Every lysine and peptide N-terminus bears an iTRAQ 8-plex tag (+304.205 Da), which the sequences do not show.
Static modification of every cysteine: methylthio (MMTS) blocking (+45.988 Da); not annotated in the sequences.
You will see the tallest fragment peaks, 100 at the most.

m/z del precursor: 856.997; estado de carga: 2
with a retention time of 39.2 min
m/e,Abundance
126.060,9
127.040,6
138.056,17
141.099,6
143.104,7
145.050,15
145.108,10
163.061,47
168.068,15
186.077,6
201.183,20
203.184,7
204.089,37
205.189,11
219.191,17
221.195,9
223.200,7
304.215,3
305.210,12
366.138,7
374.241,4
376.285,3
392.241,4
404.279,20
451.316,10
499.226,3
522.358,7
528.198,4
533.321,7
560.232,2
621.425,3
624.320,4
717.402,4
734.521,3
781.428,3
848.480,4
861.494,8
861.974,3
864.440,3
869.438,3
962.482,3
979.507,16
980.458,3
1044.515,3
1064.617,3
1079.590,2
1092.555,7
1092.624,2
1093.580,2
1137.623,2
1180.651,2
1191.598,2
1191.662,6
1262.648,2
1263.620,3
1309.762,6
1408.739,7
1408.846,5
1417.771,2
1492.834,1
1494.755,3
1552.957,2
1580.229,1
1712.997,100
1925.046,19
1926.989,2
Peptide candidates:
* VETTEDLVAK [almost certain, 99%]
Molecular formula: C61[13C]14H129N17[15N]2O25; Bonds covered: 6 of 9; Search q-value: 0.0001; Protein: Electron transfer flavoprotein subunit beta (ETFB, P38117); Location: 239-248; Measured neutral mass: 1711.979 Da; Stretches of unproven order: T3-D6
Ion assignments:
305.21	tag ion
376.29	a_1
404.28	b_1
451.32	y_1
522.36	y_2
533.32	b_2
621.43	y_3
717.40	b_4-H2O
734.52	y_4
848.48	parent-NH3++
979.51	b_6
1092.56	b_7
1180.65	y_8
1191.66	b_8
1713.00	parent

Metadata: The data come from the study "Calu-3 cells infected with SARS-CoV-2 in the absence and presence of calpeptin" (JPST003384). This sample is of Homo sapiens origin. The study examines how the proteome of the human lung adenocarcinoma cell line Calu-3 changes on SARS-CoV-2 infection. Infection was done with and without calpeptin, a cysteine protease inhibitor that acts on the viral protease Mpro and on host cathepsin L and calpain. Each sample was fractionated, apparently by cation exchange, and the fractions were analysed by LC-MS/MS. Experimental condition: strain: Calu-3; material: cells. The enzyme used for digestion was trypsin. What were the spectra measured on? TripleTOF 5600.